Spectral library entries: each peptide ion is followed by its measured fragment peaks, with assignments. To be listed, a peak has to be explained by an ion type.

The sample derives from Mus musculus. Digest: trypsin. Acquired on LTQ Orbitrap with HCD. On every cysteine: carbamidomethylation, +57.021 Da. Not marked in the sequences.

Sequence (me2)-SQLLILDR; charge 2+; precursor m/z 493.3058
[158.093, 5.7] <y1-NH3>|[175.119, 43.6] <y1>|[216.135, 14.7] <a2>
[227.175, 5.7] <internal LL>|[242.149, 3.2] <internal QL>|[244.129, 17.7] <b2>
[273.119, 4.8] <y2-NH3>|[290.146, 1.9] <y2>|[340.259, 2.4] <internal LLI>
[355.234, 8.3] <internal QLL>|[357.214, 12.8] <b3>|[386.204, 6.2] <y3-NH3>
[403.229, 4.9] <y3>|[468.316, 3.0] <internal QLLI>|[470.300, 5.7] <b4>
[484.793, 2.1] <precursor-NH3^2>|[499.284, 3.0] <y4-NH3>|[516.315, 10.2] <y4>
[629.399, 17.0] <y5>|[742.483, 37.1] <y6>|[852.534, 12.4] <y7-H2O>
[853.517, 24.8] <y7-NH3>|[870.542, 100.0] <y7>
ID confidence: good, 85%

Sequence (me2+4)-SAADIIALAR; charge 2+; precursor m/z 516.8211
[158.092, 1.6] <y1-NH3>|[163.138, 14.5] <a2>|[175.119, 14.0] <y1>
[185.129, 1.6] <internal IA>|[191.133, 9.1] <b2>|[229.130, 2.7] <y2-NH3>
[246.156, 1.6] <y2>|[258.110, 2.2] <internal AAD>|[262.170, 3.2] <b3>
[298.212, 1.5] <internal IIA>|[342.213, 2.3] <y3-NH3>|[359.241, 1.5] <y3>
[371.192, 4.4] <internal AADI>|[377.197, 11.4] <b4>|[430.277, 5.7] <y4>
[462.285, 1.4] <a5>|[490.283, 3.4] <b5>|[543.362, 9.0] <y5>
[603.368, 1.5] <b6>|[656.446, 23.2] <y6>|[674.406, 1.5] <b7>
[771.473, 10.3] <y7>|[842.510, 25.2] <y8>|[913.547, 100.0] <y9>
ID confidence: good, 90%